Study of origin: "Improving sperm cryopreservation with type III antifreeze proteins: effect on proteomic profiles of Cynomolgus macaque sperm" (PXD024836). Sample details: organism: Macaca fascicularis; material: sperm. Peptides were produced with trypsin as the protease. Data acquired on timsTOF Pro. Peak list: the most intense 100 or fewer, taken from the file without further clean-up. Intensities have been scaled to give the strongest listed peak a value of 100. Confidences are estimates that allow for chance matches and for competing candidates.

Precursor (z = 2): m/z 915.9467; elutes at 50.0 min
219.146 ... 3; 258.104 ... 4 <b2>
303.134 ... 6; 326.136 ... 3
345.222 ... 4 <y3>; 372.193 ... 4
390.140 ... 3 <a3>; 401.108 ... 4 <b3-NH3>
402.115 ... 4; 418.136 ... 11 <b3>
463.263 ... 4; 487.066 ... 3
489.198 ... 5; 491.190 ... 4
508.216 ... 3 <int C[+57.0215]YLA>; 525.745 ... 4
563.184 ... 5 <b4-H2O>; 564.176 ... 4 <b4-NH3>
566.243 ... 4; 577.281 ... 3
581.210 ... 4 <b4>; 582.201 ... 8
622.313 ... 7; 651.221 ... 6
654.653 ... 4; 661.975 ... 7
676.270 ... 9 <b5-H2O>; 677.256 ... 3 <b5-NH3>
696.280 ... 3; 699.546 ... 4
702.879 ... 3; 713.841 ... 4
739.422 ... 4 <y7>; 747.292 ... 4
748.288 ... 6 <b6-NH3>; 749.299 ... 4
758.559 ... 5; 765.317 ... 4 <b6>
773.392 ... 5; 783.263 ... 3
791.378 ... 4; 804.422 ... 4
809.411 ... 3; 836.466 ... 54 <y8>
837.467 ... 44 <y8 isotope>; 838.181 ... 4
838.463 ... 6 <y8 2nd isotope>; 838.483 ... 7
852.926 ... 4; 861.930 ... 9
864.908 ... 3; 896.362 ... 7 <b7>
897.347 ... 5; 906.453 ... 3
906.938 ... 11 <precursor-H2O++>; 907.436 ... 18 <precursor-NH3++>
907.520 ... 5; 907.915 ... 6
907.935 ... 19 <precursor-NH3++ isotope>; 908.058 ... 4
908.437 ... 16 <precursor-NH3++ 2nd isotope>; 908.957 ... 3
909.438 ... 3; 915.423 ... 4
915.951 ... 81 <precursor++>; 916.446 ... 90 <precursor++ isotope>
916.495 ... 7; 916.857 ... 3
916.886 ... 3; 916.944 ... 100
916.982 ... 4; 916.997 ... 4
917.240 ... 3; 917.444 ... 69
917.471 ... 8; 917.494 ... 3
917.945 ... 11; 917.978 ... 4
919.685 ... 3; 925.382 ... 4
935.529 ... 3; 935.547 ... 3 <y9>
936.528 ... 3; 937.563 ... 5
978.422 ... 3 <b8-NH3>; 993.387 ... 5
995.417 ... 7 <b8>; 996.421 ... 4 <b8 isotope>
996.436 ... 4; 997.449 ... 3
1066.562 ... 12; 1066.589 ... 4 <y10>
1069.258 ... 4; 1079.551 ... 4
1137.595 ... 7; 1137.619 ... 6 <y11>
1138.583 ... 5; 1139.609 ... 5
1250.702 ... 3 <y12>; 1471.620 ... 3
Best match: QEC[+57.0215]YLAMVPSHAVVAR, 99%
Calculated monoisotopic mass: 1829.8917 Da
Mass error: -7.0 ppm
Bonds covered: 9 of 15
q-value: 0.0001
Neutral mass: 1829.879 Da
Peptide ends: one end was not made by the enzyme
Stretches of unproven order: Q1-E2, S10-V13, V14-R16